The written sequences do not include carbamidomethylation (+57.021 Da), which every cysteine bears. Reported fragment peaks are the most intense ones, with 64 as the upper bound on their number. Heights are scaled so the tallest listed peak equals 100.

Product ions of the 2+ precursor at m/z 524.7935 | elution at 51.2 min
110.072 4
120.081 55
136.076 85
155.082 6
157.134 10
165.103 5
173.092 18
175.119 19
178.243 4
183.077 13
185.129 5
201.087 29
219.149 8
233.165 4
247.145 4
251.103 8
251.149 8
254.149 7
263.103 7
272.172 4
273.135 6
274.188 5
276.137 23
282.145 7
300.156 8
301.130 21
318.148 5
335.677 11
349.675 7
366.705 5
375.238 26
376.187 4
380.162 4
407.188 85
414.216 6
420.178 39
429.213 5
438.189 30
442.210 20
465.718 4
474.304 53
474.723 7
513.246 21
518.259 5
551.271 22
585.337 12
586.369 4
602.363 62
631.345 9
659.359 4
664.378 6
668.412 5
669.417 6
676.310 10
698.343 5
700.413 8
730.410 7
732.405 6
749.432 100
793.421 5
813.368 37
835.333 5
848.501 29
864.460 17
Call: EAVFQVTVR (99%)
Calculated monoisotopic mass: 1047.5713 Da | Mass error: +1.1 ppm | Explained intensity: 45% | Order not fixed by the main ion series: E1-A2
Identified fragments:
120.081  F immonium
173.092  a2
175.119  y1
183.077  b2-H2O
201.087  b2
219.149  internal-VF-CO
247.145  internal-VF
274.188  y2
276.137  internal-FQ
282.145  b3-H2O
300.156  b3
366.705  y6-NH3^2+
375.238  y3
429.213  b4-H2O
474.304  y4
585.337  y5-NH3
602.363  y5
732.405  y6-NH3
749.432  y6
848.501  y7

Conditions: The sample was sourced from Moorella thermoacetica ATCC 39073. The sample: strain: ATCC 39073. Cleaved with trypsin. Acquisition details: instrument Orbitrap Fusion Lumos, fragmentation HCD.